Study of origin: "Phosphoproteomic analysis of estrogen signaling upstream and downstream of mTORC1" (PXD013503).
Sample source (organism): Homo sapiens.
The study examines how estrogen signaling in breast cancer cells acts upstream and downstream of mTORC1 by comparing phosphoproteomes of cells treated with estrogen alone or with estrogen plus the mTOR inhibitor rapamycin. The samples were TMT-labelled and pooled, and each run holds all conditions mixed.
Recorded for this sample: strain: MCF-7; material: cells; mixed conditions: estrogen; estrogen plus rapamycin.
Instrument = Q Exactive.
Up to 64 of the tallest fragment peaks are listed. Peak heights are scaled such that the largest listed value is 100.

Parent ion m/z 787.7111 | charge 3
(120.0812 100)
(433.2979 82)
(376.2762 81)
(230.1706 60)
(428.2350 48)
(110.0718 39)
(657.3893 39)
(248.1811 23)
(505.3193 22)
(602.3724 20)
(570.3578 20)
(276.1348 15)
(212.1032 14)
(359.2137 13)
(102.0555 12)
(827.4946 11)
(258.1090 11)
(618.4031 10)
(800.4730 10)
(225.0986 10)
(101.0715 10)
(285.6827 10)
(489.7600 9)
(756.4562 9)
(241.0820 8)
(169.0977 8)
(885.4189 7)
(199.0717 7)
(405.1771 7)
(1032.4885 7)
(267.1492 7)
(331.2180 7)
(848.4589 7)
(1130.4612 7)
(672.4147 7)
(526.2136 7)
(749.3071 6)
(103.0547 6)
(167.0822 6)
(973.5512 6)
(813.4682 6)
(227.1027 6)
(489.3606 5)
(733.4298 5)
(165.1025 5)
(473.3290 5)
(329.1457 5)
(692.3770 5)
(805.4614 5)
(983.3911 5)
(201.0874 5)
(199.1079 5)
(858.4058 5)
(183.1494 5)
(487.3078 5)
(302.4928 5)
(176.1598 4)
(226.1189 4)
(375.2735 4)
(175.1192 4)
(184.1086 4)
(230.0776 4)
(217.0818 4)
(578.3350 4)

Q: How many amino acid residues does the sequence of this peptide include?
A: 17 amino acid residues.

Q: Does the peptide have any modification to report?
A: Yes. To be listed: a TMT 6/10/11-plex tag on the N-terminus, phosphorylation on S2 and a TMT 6/10/11-plex tag on K17.

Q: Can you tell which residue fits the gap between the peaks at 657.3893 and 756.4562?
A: The interval measures 99.0669 and matches valine (V), residue mass 99.0684.

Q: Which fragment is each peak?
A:
376.2762,y1
433.2979,y2
570.3578,y3
285.6827,y3^2
657.3893,y4
756.4562,y5
827.4946,y6
359.2137,b1
526.2136,b2
983.3911,b7
1130.4612,b8
428.2350,b2-H3PO4
749.3071,b5-H2O
885.4189,b7-H3PO4
1032.4885,b8-H3PO4
331.2180,a1
199.0717,int. SE-H2O
201.0874,int. EA
217.0818,int. SE
225.0986,int. SH
258.1090,int. QE
276.1348,int. FQ
329.1457,int. QEA
405.1771,int. FQE
101.0715,immonium Q
102.0555,immonium E
110.0718,immonium H
120.0812,immonium F
230.1706,cleaved tag

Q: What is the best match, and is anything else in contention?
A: (tmt)-ES(ph)PGSSEFFQEAVSHGK(tmt), probability 98%

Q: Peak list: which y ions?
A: y1, y2, y3, y4, y5 and y6.

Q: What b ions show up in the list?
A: b1, b2, b7 and b8.